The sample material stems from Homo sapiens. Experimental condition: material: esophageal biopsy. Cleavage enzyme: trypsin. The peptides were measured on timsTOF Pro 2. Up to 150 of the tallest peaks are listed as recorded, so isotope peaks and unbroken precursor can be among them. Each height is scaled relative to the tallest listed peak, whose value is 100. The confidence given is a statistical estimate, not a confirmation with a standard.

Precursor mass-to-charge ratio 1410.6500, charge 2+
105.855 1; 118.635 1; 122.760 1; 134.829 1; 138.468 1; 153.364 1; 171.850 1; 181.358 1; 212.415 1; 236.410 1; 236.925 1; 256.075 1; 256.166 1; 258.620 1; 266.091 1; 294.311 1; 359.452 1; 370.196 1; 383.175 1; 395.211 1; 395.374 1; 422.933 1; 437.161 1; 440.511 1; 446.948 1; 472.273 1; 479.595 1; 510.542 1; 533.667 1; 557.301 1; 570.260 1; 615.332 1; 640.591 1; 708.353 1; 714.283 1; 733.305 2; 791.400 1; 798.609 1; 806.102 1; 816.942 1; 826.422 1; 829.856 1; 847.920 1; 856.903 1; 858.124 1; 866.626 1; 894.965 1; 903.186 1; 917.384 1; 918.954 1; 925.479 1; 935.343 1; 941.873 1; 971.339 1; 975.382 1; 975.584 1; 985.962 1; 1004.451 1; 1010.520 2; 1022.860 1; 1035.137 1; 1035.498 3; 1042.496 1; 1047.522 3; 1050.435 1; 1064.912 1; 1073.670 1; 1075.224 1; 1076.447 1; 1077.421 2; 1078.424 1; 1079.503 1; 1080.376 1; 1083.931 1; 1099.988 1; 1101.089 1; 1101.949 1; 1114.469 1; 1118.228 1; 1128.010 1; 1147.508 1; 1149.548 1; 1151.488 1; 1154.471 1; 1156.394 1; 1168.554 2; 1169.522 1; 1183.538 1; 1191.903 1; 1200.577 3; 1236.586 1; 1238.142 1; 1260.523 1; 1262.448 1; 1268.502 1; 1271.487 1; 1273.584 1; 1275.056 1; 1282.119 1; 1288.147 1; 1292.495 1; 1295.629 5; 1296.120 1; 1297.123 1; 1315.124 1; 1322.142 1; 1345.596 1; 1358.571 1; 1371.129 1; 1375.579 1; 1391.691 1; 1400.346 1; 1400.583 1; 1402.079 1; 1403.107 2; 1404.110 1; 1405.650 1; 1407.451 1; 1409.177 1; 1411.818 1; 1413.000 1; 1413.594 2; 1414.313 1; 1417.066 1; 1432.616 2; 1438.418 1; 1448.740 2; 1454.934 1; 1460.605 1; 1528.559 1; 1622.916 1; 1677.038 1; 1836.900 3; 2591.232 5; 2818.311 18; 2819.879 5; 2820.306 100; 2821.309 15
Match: TEPM[+15.9949]AWNETADLGLDIGAQGEPLGYR
Chance of being right: 60%
Other candidates: none found
Fragment ions: 395.211 [y3], 714.283 [b6-H2O], 791.400 [y7], 975.382 [b8], 1047.522 [y10], 1076.447 [b9], 1295.629 [y24++], 1296.120 [y24++ isotope], 1358.571 [b12-NH3], 1375.579 [b12], 1432.616 [b13], 2820.306 [precursor], 2821.309 [precursor isotope]